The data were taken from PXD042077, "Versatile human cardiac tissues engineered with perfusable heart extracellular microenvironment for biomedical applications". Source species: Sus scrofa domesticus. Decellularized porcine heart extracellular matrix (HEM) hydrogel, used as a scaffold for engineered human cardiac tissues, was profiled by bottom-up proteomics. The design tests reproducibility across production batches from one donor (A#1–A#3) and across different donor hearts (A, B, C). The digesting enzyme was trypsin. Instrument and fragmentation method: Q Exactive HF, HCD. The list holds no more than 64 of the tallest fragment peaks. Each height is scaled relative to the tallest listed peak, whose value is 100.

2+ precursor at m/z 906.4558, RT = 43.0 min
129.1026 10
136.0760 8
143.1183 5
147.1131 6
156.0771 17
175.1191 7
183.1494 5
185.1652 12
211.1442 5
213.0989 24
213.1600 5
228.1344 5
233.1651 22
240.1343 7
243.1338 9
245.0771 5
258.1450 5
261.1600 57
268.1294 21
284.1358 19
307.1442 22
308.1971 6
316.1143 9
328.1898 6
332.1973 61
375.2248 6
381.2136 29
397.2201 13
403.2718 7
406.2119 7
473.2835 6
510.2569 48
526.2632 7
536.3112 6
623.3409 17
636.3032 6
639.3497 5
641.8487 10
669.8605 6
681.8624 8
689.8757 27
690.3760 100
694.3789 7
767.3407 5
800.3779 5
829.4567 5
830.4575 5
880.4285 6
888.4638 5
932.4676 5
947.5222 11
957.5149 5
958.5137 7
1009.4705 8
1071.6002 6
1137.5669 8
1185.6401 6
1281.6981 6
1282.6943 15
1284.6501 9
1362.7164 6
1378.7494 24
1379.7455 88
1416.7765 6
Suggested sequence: LVDEAFKELMTEVC[Carbamidomethyl]K
Probability correct: 99%
Modified residues: carbamidomethylation on C14 | Precursor mass error: +6.9 ppm | Intensity explained: 17% | Cleavages seen: 10 of 14 | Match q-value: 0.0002 | Precursor neutral mass: 1810.897 Da | Residues the ladder does not order: L1-V2, E4-F6, T11-E12
Marked peaks: 129.1026 = y_1-H2O, 147.1131 = y_1, 185.1652 = a_2, 213.1600 = b_2, 307.1442 = y_2, 328.1898 = b_3, 406.2119 = y_3, 510.2569 = b_5-H2O, 636.3032 = y_5, 767.3407 = y_6, 800.3779 = y_13(2+), 880.4285 = y_7, 932.4676 = b_8, 1009.4705 = y_8, 1137.5669 = y_9
Further peaks fit a co-eluting peptide: LFAVPPNLQLNEQGLR/2 at m/z 905.01, with 175.1191 = y_1, 261.1600 = b_2, 332.1973 = b_3, 473.2835 = y_4, 829.4567 = y_7, 957.5149 = y_8, 1281.6981 = y_11, 1378.7494 = y_12